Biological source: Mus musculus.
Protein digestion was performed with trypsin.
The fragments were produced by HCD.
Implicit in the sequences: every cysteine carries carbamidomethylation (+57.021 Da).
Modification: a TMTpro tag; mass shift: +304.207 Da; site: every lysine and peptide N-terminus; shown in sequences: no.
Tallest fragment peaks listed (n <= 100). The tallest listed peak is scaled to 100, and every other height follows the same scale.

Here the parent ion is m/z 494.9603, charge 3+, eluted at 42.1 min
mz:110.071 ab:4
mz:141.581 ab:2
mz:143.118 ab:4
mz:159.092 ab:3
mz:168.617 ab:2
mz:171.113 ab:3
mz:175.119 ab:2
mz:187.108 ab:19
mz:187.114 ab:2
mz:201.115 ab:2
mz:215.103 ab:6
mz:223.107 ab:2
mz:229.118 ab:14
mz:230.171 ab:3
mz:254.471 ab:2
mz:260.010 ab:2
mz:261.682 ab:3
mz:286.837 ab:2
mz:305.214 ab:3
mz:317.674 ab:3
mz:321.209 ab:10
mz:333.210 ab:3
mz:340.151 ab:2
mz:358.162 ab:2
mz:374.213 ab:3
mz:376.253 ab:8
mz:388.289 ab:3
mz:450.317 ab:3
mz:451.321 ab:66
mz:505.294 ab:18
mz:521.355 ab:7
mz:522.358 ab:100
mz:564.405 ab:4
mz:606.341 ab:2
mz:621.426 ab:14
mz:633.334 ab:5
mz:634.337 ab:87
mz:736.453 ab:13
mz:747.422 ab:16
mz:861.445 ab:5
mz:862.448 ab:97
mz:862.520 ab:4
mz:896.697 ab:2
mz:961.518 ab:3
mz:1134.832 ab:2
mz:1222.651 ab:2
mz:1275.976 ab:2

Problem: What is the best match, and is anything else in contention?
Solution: AEEIDVAK
Posterior probability: 99%

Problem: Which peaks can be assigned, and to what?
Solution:
- 143.12: int VA-CO
- 171.11: int VA
- 187.11: int DV-CO
- 215.10: int DV
- 229.12: int ID
- 261.68: y(2)++
- 305.21: whole tag
- 340.15: int EID-H2O
- 358.16: int EID
- 376.25: b(1)
- 451.32: y(1)
- 505.29: b(2)
- 522.36: y(2)
- 606.34: a(3)
- 621.43: y(3)
- 634.34: b(3)
- 736.45: y(4)
- 747.42: b(4)
- 862.45: b(5)
- 961.52: b(6)

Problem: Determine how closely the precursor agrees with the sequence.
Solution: The theoretical m/z is 494.9602, which gives an error of +0.3 ppm.

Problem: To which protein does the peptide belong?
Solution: Microtubule-associated protein 1B (Map1b, P14873), residues 842 to 849.